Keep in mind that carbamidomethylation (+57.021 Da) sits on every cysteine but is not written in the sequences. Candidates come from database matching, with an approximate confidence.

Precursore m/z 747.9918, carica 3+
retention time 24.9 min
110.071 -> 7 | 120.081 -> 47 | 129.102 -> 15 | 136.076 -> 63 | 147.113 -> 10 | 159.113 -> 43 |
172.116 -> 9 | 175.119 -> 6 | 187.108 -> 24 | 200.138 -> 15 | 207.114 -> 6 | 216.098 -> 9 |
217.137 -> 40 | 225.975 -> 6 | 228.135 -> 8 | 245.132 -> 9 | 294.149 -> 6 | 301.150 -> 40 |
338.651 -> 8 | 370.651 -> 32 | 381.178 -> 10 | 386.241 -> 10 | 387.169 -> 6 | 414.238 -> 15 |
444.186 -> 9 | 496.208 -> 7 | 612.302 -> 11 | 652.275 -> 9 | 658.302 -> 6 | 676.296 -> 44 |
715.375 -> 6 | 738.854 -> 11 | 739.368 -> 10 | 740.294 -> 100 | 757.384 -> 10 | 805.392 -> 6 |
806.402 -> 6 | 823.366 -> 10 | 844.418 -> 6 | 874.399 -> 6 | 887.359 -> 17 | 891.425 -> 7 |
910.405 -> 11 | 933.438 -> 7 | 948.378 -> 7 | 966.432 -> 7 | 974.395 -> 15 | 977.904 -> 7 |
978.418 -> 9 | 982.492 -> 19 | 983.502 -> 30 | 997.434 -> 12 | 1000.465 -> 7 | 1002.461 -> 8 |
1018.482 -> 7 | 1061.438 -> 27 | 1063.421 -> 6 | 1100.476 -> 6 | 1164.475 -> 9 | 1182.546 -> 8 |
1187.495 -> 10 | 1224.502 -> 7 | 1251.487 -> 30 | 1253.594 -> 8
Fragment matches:
147.11	y1
294.15	y2
381.18	y3
496.21	y4
740.29	y6
370.65	y6^2
887.36	y7
444.19	y7^2
974.40	y8
1061.44	y9
1224.50	y10
187.11	b2
301.15	b3
414.24	b4
757.38	b7
844.42	b8
1018.48	b10
129.10	y1-H2O
676.30	y6-CH4SO
338.65	y6-CH4SO^2
823.37	y7-CH4SO
910.41	y8-CH4SO
997.43	y9-CH4SO
612.30	b6-NH3
739.37	b7-H2O
1000.47	b10-H2O
159.11	a2
386.24	a4
200.14	NI-CO internal
216.10	SQ internal
228.14	NI internal
120.08	imm. F
136.08	imm. Y
Possible identities:
#1 SVNISQQSSSYSSFPM(+15.99)DSM(+15.99)K (prob. 0.99)
Modifications: oxidation on M16 and oxidation on M19
Molecular formula: C92H144N24O37S2
Precursor mass error: -1.3 ppm
Share of listed intensity explained: 68%
Cleavages seen: 14 of 19
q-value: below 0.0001
Observed mass: 2240.954 Da
Residues the ladder does not order: S1-V2, S5-Q7, P15-M16

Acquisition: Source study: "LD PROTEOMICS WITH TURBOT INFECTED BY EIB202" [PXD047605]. The sample analysed here came from Scophthalmus maximus. Protease for the digest: trypsin. Which instrument and fragmentation? Q Exactive HF and HCD.